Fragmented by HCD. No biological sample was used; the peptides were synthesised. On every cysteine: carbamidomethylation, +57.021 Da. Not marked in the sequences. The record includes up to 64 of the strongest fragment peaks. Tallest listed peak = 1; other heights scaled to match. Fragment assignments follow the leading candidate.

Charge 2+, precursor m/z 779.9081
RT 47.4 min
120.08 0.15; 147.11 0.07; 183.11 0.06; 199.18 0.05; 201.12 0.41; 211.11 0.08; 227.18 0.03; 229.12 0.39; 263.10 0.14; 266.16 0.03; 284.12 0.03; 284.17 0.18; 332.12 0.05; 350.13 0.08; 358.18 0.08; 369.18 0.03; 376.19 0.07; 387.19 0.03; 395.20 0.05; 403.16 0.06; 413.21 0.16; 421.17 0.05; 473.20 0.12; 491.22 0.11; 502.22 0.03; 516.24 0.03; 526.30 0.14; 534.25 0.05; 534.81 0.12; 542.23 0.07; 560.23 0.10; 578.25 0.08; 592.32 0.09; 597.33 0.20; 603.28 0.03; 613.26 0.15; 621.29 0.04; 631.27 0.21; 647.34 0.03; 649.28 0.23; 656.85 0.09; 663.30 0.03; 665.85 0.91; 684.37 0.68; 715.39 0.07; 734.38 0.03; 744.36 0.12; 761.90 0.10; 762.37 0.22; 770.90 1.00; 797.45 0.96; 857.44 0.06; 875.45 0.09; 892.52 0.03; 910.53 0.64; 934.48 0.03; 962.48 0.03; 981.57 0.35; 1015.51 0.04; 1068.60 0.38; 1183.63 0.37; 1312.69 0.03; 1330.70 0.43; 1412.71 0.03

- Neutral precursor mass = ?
  1557.802 Da, which is the difference m/z − 1.00728 multiplied by 2.

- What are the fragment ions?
  y1 +K (147.11), y2 +H (284.17), y3 +E (413.21), y4 +I (526.30), y5 +A (597.33), y6 +S (684.37), y7 +L (797.45), y8 +I (910.53), y9 +A (981.57), y10 +S (1068.60), y10^2 (534.81), y11 +D (1183.63), y11^2 (592.32), y12 +F (1330.70), y12^2 (665.85), y13^2 +V (715.39), b2 +EV (229.12), b3 +F (376.19), b4 +D (491.22), b5 +S (578.25), b6 +A (649.28), b7 +I (762.37), b8 +L (875.45), b9 +S (962.48), b13 (1412.71), y2-H2O (266.16), y3-H2O (395.20), y8-H2O (892.52), y12-H2O (1312.69), y12-H2O^2 (656.85), b2-H2O (211.11), b3-H2O (358.18), b4-H2O (473.20), b5-H2O (560.23), b6-H2O (631.27), b7-H2O (744.36), b8-H2O (857.44), b10-H2O (1015.51), a2 (201.12), a6 (621.29), a7 (734.38), parent-H2O^2 (770.90), int(IL-CO) (199.18), int(IL) (227.18), int(FD) (263.10), int(FDS-H2O) (332.12), int(FDS) (350.13), int(DSAI) (387.19), int(FDSA) (421.17), immonium F (120.08)

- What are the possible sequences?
  EVFDSAILSAIEHK
Estimated confidence: 99%

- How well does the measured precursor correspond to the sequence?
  -1.4 ppm, based on a calculated m/z of 779.9092.